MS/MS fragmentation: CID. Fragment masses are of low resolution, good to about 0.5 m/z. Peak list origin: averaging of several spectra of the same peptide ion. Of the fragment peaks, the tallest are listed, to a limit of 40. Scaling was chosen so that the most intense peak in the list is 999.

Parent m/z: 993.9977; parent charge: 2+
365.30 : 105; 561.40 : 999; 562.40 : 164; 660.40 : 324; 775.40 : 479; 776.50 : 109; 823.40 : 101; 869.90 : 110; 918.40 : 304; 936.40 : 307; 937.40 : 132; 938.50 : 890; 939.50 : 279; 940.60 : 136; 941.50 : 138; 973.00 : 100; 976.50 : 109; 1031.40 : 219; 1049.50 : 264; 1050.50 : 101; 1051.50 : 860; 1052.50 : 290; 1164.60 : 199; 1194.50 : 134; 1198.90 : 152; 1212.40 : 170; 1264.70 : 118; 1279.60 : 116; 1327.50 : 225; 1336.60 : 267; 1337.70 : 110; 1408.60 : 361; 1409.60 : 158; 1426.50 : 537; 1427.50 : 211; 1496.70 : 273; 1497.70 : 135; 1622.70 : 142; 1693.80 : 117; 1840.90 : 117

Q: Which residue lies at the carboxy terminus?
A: Lysine, i.e. K.

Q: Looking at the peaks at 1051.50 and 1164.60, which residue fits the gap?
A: The step is 113.10; leucine or isoleucine (L/I) has residue mass 113.08 and matches it.

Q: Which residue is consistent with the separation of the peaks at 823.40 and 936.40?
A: The gap amounts to 113.00; the matching residue is leucine or isoleucine (L/I) at residue mass 113.08.

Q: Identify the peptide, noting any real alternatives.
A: FTLEC(+57.02)GDILYDVPVAFK (very strong)

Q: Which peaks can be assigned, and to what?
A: y5 561.40; y8 938.50; y9 1051.50; b12 1426.50; y7 775.40; b12-H2O 1408.60; y6 660.40; b8 936.40; b8-H2O 918.40; y9 M+1 1052.50; y8 M+1 939.50; y13 1496.70; y12 1336.60; b9 1049.50; b11 1327.50; b9-H2O 1031.40; b12 M+1 1427.50; y10 1164.60; b10 1212.40; y5 M+1 562.40; b12-H2O M+1 1409.60; b14 1622.70; y13 M+1 1497.70; b10-H2O 1194.50; b8 M+1 937.40; b15 1693.80; b16 1840.90; y11 1279.60; y15^2 869.90; y12 M+1 1337.70; y7 M+1 776.50; y3 365.30; b9 M+1 1050.50; b7 823.40

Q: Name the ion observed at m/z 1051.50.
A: The peak at m/z 1051.50 is the ion y9, which here means the last 9 residues (LYDVPVAFK), charge 1+.

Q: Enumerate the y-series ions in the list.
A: y3, y5, y6, y7, y8, y9, y10, y11, y12, y13 and y15.

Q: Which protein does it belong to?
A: Homoserine O-acetyltransferase (met6, O60062), residues 40 to 56.